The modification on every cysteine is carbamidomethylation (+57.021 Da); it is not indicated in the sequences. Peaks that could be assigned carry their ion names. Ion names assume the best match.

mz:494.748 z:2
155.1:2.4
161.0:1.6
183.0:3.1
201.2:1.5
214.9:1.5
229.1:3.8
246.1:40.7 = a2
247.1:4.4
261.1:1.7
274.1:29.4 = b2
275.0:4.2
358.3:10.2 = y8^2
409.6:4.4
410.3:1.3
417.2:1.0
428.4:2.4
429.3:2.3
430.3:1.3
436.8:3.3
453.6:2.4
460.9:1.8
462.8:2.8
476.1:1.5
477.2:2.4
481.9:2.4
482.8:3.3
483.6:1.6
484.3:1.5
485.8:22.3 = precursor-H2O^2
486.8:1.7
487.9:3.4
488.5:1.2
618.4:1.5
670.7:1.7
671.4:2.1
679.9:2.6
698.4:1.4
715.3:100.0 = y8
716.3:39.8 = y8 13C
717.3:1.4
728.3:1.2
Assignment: CLPNSGVGGK (90%)
Modified residues: only the fixed ones
Monoisotopic mass: 987.4808 Da
Explained intensity: 76%
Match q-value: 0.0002
Protein: 50S ribosomal protein L35 (CHLRE_04g217932v5, A8JEP1)
Protein positions: 105-114
Protein's organism: Chlamydomonas reinhardtii
Neutral mass: 987.481 Da

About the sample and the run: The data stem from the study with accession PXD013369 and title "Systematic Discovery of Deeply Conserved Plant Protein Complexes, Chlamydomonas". The sample analysed here came from Chlamydomonas reinhardtii. The sample: run type: fraction series; strain: UTEX 2337 (cell wall-less); material: whole cells; extract: nuclear extract (CelLytic PN kit); method: size exclusion fractionation (BioSep-SEC-s4000), Orbitrap Fusion; fraction: 14. enzyme=trypsin. The fragment scans are low resolution (about ±0.5 m/z).